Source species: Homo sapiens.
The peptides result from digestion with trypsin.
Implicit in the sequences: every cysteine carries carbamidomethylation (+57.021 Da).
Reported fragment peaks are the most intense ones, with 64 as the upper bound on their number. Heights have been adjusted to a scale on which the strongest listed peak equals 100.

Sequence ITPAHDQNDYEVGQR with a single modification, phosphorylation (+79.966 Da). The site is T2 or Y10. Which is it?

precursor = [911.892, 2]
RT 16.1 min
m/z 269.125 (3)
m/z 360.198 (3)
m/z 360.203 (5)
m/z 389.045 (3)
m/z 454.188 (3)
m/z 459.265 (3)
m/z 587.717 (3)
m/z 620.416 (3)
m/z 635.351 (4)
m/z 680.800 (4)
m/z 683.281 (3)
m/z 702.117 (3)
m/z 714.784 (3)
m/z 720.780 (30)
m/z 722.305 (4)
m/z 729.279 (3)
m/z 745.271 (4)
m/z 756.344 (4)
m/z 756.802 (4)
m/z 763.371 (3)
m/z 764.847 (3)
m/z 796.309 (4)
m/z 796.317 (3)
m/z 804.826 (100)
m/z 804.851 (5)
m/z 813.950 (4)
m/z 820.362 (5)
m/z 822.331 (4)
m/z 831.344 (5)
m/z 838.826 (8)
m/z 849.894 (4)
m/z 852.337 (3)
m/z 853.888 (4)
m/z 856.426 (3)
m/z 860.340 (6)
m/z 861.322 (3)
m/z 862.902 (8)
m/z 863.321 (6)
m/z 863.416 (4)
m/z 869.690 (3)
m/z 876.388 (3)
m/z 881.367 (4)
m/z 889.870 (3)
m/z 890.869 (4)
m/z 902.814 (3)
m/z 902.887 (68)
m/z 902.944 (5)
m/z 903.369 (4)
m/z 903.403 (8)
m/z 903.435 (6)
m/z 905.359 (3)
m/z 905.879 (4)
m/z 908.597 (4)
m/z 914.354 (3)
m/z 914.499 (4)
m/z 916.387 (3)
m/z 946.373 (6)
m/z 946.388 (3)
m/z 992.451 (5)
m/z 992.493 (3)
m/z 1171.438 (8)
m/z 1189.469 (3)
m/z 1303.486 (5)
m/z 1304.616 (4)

Site assignment: Y10 (ITPAHDQNDY(ph)EVGQR). The observation of y11^2 at 720.780, y13^2 at 804.826 and y7 at 946.373 is consistent with Y10 and inconsistent with T2.

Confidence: confident
Interpreted peaks:
- y3, 360.198
- y4, 459.265
- y6, 831.344
- y7, 946.373
- y10, 1303.486
- y11^2, 720.780
- y13^2, 804.826
- b7, 763.371
- b9, 992.451
- y9-NH3, 1171.438
- y13-NH3^2, 796.309
- precursor-H3PO4^2, 862.902
- precursor-H2O^2, 902.887
- precursor-NH3^2, 903.369